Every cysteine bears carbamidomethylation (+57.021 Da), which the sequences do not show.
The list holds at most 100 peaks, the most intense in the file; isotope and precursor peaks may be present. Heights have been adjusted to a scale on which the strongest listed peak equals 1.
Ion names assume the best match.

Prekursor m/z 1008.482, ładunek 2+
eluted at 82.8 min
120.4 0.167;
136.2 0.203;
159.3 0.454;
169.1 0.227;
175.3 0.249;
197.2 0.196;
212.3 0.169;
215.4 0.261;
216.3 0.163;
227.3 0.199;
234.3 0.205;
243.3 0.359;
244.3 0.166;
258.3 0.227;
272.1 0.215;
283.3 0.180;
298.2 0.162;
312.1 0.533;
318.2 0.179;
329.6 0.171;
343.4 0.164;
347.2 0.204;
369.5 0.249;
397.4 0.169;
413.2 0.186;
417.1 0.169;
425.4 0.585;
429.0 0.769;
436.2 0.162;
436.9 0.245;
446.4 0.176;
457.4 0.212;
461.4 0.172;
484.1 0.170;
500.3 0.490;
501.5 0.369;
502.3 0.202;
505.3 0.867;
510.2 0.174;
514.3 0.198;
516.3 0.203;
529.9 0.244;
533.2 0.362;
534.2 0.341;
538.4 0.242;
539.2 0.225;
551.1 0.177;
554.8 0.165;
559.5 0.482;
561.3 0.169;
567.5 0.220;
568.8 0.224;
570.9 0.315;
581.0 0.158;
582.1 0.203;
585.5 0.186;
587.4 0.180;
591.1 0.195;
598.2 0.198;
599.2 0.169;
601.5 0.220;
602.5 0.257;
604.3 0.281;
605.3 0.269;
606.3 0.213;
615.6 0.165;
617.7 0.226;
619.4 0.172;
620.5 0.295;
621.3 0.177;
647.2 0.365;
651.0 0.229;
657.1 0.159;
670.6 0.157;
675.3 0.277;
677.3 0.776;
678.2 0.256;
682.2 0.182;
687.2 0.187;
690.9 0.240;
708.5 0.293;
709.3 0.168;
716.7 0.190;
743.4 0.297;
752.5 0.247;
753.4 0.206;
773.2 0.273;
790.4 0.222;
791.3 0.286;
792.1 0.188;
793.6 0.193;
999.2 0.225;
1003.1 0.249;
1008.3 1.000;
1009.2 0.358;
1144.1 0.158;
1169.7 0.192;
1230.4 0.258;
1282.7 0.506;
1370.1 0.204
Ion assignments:
y2 +SK	234.3
y3 +I	347.2
y5 +GT	505.3
y6 +N[Deamidated]	620.5
y7 +G	677.3
y9²⁺ +VD	446.4
y11 +YD	1169.7
y11²⁺	585.5
y12 +L	1282.7
b2 +LE	243.3
b3 +W	429.0
b4 +A	500.3
b5 +F	647.2
a2	215.4
a5	619.4
immonium Y	136.2
immonium W	159.3
y7 iso1	678.2
Top candidate: LEWAFSLYDVDGN[Deamidated]GTISK (confidence 95%)
PTMs: deamidation on N13; Theoretical neutral mass: 2014.9524 Da; Matched intensity: 26%; Protein: Recoverin (Rcvrn, P34057); Organism: Mus musculus

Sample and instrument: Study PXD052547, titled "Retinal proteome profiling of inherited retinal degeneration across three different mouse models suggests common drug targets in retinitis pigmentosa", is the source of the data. Species sampled: Mus musculus. Sample details: material: retina; genotype: RhoP23H/WT heterozygous; health: retinitis pigmentosa model (autosomal dominant). Digested with trypsin. MS instrument: Orbitrap Fusion Lumos | fragmentation: HCD. Fragments were measured at unit resolution, so match them within 0.5 m/z.